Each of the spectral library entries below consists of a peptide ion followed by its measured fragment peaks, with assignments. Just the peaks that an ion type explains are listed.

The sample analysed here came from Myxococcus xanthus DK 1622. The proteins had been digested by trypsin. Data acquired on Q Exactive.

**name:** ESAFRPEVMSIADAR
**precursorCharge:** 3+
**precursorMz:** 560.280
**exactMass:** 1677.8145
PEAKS
m/z: 120.081 Int.: 81.1 "immonium F"
m/z: 158.093 Int.: 8.7 "y1-NH3"
m/z: 175.119 Int.: 37.2 "y1"
m/z: 199.072 Int.: 11.5 "b2-H2O"
m/z: 246.156 Int.: 100.0 "y2"
m/z: 270.108 Int.: 12.6 "b3-H2O"
m/z: 361.186 Int.: 10.0 "y3"
m/z: 432.220 Int.: 33.7 "y4"
m/z: 488.251 Int.: 14.4 "y13(3+)"
m/z: 545.304 Int.: 19.6 "y5"
m/z: 632.337 Int.: 47.5 "y6"
m/z: 731.879 Int.: 10.9 "y13(2+)"
m/z: 763.372 Int.: 12.4 "y7"
m/z: 799.373 Int.: 44.2 "b7-H2O"
m/z: 898.439 Int.: 26.4 "b8-H2O"
P(correct): 0.99

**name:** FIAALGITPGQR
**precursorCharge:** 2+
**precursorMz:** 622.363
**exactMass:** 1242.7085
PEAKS
m/z: 86.097 Int.: 100.0 "immonium L/I"
m/z: 120.081 Int.: 74.2 "immonium F"
m/z: 157.133 Int.: 5.8 "internal IA-CO"
m/z: 158.093 Int.: 4.1 "y1-NH3"
m/z: 171.113 Int.: 4.4 "internal LG"
m/z: 175.119 Int.: 20.5 "y1"
m/z: 185.128 Int.: 5.2 "internal IA"
m/z: 215.139 Int.: 4.8 "internal IT"
m/z: 233.165 Int.: 84.3 "a2"
m/z: 256.165 Int.: 21.1 "internal IAA"
m/z: 261.160 Int.: 47.7 "b2"
m/z: 313.188 Int.: 5.8 "internal AALG"
m/z: 332.197 Int.: 39.9 "b3"
m/z: 369.249 Int.: 5.0 "internal IAAL"
m/z: 375.239 Int.: 12.0 "a4"
m/z: 403.234 Int.: 20.8 "b4"
m/z: 440.225 Int.: 12.4 "y4-NH3"
m/z: 457.252 Int.: 27.7 "y4"
m/z: 558.300 Int.: 26.4 "y5"
m/z: 671.386 Int.: 13.9 "y6"
m/z: 728.405 Int.: 92.7 "y7"
m/z: 841.488 Int.: 34.0 "y8"
m/z: 912.526 Int.: 22.8 "y9"
m/z: 983.564 Int.: 48.9 "y10"
P(correct): 0.99

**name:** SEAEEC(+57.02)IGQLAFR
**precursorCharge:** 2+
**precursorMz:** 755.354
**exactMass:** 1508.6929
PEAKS
m/z: 120.081 Int.: 9.7 "immonium F"
m/z: 173.092 Int.: 9.8 "internal EA-CO"
m/z: 175.119 Int.: 30.0 "y1"
m/z: 189.087 Int.: 34.0 "a2"
m/z: 199.072 Int.: 7.2 "b2-H2O"
m/z: 201.087 Int.: 30.4 "internal EA"
m/z: 217.082 Int.: 74.8 "b2"
m/z: 242.149 Int.: 5.5 "internal QL"
m/z: 259.093 Int.: 7.3 "internal EE"
m/z: 270.108 Int.: 7.4 "b3-H2O"
m/z: 288.119 Int.: 41.4 "b3"
m/z: 290.081 Int.: 6.7 "internal EC(+57.02)"
m/z: 322.187 Int.: 22.5 "y2"
m/z: 330.130 Int.: 13.7 "internal EAE"
m/z: 393.225 Int.: 29.4 "y3"
m/z: 399.150 Int.: 9.7 "b4-H2O"
m/z: 417.163 Int.: 13.1 "b4"
m/z: 506.309 Int.: 18.2 "y4"
m/z: 546.203 Int.: 8.4 "b5"
m/z: 634.364 Int.: 6.3 "y5"
m/z: 691.389 Int.: 100.0 "y6"
m/z: 804.474 Int.: 39.6 "y7"
m/z: 964.505 Int.: 57.4 "y8"
m/z: 1093.546 Int.: 53.9 "y9"
m/z: 1222.591 Int.: 23.5 "y10"
m/z: 1293.632 Int.: 25.6 "y11"
P(correct): 0.99

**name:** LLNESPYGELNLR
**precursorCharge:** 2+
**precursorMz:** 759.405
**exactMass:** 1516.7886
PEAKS
m/z: 136.076 Int.: 8.6 "immonium Y"
m/z: 175.119 Int.: 14.1 "y1"
m/z: 199.181 Int.: 36.2 "a2"
m/z: 216.098 Int.: 13.7 "internal NE-CO"
m/z: 226.082 Int.: 7.3 "internal NE-H2O"
m/z: 227.175 Int.: 21.7 "b2"
m/z: 228.135 Int.: 10.8 "internal LN"
m/z: 233.128 Int.: 5.2 "internal PY-CO"
m/z: 244.093 Int.: 30.4 "internal NE"
m/z: 261.122 Int.: 3.7 "internal PY"
m/z: 288.202 Int.: 4.1 "y2"
m/z: 313.114 Int.: 12.8 "internal NES-H2O"
m/z: 331.125 Int.: 15.8 "internal NES"
m/z: 341.218 Int.: 14.9 "b3"
m/z: 357.177 Int.: 5.8 "internal LNE"
m/z: 402.243 Int.: 4.1 "y3"
m/z: 442.268 Int.: 3.2 "a4"
m/z: 444.207 Int.: 3.1 "internal LNES"
m/z: 470.260 Int.: 4.7 "b4"
m/z: 481.260 Int.: 8.7 "y8(2+)"
m/z: 515.330 Int.: 10.2 "y4"
m/z: 515.769 Int.: 3.3 "y9-H2O(2+)"
m/z: 524.774 Int.: 3.1 "y9(2+)"
m/z: 644.368 Int.: 3.8 "y5"
m/z: 701.393 Int.: 12.9 "y6"
m/z: 864.459 Int.: 9.9 "y7"
m/z: 961.510 Int.: 100.0 "y8"
m/z: 1048.541 Int.: 45.3 "y9"
m/z: 1177.588 Int.: 14.4 "y10"
m/z: 1291.629 Int.: 24.5 "y11"
P(correct): 0.99